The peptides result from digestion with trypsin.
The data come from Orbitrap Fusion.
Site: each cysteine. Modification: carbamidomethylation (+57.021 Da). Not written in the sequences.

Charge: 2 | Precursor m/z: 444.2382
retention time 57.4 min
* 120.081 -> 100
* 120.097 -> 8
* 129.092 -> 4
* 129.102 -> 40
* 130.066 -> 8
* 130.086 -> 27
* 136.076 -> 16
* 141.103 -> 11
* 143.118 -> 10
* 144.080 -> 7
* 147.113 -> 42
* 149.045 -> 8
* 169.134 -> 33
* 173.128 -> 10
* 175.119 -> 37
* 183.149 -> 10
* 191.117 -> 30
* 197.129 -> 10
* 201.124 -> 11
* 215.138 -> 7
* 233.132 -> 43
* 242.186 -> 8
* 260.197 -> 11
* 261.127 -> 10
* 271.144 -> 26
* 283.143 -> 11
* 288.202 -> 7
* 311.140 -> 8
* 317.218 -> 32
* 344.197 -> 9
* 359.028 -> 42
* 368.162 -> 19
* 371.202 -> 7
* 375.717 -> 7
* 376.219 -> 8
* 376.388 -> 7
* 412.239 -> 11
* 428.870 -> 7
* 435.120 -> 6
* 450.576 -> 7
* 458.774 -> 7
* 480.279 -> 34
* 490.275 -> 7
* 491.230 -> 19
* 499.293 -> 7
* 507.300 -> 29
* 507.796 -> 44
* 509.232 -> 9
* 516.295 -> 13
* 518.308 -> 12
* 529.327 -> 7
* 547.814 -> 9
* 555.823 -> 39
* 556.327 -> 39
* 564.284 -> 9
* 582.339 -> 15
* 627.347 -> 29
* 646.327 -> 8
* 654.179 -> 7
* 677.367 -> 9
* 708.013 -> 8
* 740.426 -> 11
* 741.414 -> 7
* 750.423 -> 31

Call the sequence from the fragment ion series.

The neutral mass of the precursor (m/z 444.2382, 2+) is 886.462 Da.

y ladder as read from the C-terminus, with water plus a proton (19.018) as the base:
y1 147.113: +128.095 = K
y2 260.197: +113.084 = L/I
y3 317.218: +57.021 = G
y4 480.279: +163.061 = Y
y5 627.347: +147.068 = F
y6 740.426: +113.079 = L/I
From the final y ion to the whole peptide (MH+): 147.04 = M(+15.99)

So the match is M(ox)LFYGLK, and its mass works out to 886.462 Da. Telling L from I takes more than these masses.

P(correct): 99%
Fragment assignments: imm(F) at 120.081; y1-H2O at 129.102; y1-NH3 at 130.086; imm(Y) at 136.076; y1 at 147.113; b2-CH4SO at 197.129; a2 at 233.132; y2-H2O at 242.186; y2 at 260.197; b2 at 261.127; y3 at 317.218; b3-CH4SO at 344.197; int FYG at 368.162; precursor-CH4SO++ at 412.239; y4 at 480.279; b5-CH4SO at 564.284; y5 at 627.347; b6-CH4SO at 677.367; y6 at 740.426